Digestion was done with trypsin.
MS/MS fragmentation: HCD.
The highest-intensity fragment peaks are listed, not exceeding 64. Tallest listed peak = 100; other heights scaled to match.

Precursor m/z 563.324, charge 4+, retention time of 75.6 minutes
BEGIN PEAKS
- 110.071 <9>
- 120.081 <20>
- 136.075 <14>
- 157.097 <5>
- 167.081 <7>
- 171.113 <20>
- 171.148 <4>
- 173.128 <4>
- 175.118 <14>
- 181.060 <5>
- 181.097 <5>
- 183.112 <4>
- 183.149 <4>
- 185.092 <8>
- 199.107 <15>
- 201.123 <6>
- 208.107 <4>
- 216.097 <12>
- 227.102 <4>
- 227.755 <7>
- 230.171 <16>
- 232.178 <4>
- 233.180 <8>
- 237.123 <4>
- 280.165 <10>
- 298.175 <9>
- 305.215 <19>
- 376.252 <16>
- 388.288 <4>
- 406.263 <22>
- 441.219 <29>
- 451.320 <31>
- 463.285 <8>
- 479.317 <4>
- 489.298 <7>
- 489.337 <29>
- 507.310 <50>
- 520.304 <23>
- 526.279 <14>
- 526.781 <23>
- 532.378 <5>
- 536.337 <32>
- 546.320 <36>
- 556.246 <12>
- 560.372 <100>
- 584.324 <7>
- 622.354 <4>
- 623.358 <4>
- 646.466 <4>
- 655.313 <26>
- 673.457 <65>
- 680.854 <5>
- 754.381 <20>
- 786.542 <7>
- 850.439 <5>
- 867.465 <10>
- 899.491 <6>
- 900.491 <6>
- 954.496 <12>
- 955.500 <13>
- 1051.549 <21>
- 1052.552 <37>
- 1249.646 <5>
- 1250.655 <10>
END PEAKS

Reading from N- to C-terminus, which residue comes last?
It is arginine (R).

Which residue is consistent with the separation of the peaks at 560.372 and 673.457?
Measured gap 113.085 versus residue mass 113.084: a match to leucine or isoleucine (L/I).

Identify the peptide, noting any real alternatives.
[TMTpro]-ALAILSQPTPSLVVDHER, probability 0.99

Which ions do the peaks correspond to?
175.118: y1
441.219: y3
556.246: y4
655.313: y5
754.381: y6
867.465: y7
954.496: y8
1051.549: y9
526.279: y9²⁺
1249.646: y11
376.252: b1
489.337: b2
560.372: b3
673.457: b4
786.542: b5
850.439: y7-NH3
532.378: a3
157.097: internal PS-CO
167.081: internal PS-H2O
171.113: internal PT-CO
173.128: internal LS-CO
181.097: internal PT-H2O
183.112: internal LS-H2O
185.092: internal PS
199.107: internal PT
201.123: internal LS
216.097: internal SQ
280.165: internal PSL-H2O
298.175: internal PSL
110.071: immonium H
305.215: cleaved tag
955.500: y8 iso1

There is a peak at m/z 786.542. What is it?
What appears at m/z 786.542 is b5, namely the first 5 residues (ALAIL), charge 1+.

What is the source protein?
ATPase family AAA domain-containing protein 2 (ATAD2, Q6PL18), residues 1315 to 1332.